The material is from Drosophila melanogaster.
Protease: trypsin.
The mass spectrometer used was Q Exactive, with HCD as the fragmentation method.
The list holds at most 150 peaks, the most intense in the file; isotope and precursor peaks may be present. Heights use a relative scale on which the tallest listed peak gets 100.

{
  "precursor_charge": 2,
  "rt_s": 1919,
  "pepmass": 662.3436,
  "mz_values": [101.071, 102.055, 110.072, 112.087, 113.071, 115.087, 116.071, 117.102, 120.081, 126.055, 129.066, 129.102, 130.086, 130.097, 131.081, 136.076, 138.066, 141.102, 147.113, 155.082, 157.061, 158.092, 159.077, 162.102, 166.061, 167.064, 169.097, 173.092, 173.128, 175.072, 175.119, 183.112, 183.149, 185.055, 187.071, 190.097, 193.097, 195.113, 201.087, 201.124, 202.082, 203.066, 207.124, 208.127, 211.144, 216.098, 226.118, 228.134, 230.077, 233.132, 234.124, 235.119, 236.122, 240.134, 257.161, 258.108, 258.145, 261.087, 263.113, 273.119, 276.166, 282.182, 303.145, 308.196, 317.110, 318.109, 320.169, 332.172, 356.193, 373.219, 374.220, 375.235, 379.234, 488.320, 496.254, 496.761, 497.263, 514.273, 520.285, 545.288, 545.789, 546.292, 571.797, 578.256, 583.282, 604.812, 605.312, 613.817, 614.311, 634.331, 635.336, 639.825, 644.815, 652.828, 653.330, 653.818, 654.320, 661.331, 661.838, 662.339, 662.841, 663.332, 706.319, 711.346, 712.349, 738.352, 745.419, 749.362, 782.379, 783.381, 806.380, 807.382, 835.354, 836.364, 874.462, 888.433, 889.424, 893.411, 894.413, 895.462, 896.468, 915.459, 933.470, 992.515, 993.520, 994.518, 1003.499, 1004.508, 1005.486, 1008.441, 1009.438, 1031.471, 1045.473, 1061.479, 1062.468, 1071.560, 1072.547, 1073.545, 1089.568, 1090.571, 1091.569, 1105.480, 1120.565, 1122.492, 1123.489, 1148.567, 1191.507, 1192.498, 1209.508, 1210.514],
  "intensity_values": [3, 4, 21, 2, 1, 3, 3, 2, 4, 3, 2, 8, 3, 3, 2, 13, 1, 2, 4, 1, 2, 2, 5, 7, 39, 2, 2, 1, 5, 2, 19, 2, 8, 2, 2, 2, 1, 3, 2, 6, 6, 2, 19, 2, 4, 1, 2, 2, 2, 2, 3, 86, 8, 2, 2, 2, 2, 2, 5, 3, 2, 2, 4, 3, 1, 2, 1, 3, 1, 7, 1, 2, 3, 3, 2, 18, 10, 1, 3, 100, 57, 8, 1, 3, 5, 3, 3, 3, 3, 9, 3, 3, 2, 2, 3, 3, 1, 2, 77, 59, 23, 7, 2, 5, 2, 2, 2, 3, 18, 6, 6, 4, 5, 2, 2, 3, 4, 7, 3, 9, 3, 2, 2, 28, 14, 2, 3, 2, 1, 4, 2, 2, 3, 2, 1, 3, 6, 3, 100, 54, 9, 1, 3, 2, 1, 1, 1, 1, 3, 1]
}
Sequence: PHPPIAQSTGYR, probability 99%
Modifications: none | Molecular formula: C59H90N18O17 | Precursor error: -0.4 ppm | Share of listed intensity explained: 67% | Cleavages seen: 9 of 11 | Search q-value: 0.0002 | Protein: Anastral spindle 2, isoform A (ana2, Q9XZ31) | Order taken from the database: T9-Y11
Identified fragments:
ion	m/z
y1	175.12
y4	496.25
y5	583.28
y6	711.35
y7	782.38
y8	895.46
y9	992.52
y9++	496.76
y10	1089.57
y10++	545.29
y11++	613.82
b2	235.12
b3	332.17
y1-NH3	158.09
y2-H2O	320.17
y10-H2O	1071.56
y10-NH3	1072.55
y11-H2O++	604.81
a2	207.12
parent++	662.34
internal TG-CO	131.08
internal TG	159.08
internal PI-CO	183.15
internal PP	195.11
internal PI	211.14
internal QS	216.10
internal PIA	282.18
internal PPI	308.20
internal PPIA	379.23
Imm-Q	101.07
Imm-H	110.07
Imm-R-NH3	112.09
Imm-Y	136.08
a2 isotope	208.13
b2 isotope	236.12
y9++ isotope	497.26
y10++ isotope	545.79
y10++ 2nd isotope	546.29
y11-H2O++ isotope	605.31
parent++ isotope	662.84
y6 isotope	712.35
y7 isotope	783.38
y8 isotope	896.47
y9 isotope	993.52
y9 2nd isotope	994.52
y10-NH3 isotope	1073.55
y10 isotope	1090.57
y10 2nd isotope	1091.57